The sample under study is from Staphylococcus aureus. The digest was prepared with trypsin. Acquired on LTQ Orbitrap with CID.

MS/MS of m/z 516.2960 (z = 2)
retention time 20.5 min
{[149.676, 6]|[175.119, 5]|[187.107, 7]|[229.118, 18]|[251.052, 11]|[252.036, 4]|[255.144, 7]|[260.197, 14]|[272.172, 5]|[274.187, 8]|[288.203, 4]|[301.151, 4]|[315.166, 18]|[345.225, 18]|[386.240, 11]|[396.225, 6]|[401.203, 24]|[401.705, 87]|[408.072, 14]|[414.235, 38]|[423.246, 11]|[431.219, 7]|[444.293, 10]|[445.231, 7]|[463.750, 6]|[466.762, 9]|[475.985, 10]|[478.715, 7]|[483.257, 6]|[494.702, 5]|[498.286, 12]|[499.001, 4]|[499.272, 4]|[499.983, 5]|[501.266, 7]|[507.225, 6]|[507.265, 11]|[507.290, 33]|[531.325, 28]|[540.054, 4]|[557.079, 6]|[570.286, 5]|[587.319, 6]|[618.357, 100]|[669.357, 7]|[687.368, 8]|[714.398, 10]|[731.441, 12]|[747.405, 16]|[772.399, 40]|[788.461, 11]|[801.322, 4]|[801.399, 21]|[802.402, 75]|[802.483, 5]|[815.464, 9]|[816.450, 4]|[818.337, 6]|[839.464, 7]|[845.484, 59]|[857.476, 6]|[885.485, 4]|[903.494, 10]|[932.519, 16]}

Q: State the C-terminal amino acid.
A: Arginine, i.e. R.

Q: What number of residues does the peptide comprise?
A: The peptide is 11 residues long.

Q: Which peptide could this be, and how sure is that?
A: VSGGLSSVAVR (prob. 0.99)

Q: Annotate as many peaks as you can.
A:
- 618.357: y6
- 845.484: y9
- 414.235: b5
- 507.290: precursor-H2O(2+)
- 531.325: y5
- 345.225: y3
- 315.166: internal-SGGL
- 932.519: y10
- 731.441: y7
- 423.246: y9(2+)
- 788.461: y8
- 386.240: a5
- 444.293: y4
- 466.762: y10(2+)
- 274.187: y2
- 687.368: b8
- 187.107: b2
- 501.266: b6
- 669.357: b8-H2O
- 839.464: b10-H2O
- 396.225: b5-H2O
- 483.257: b6-H2O
- 857.476: b10
- 175.119: y1
- 570.286: b7-H2O
- 301.151: b4

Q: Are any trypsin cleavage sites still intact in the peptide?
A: None.

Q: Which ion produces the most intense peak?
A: m/z 618.357 is identified as y6, representing the last 6 residues (SSVAVR), charge 1+.

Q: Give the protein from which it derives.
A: Threonylcarbamoyl-AMP synthase (CV021_10190, A0A7Z1N2I6), residues 134 to 144; it is shared, with other genes numbering 15.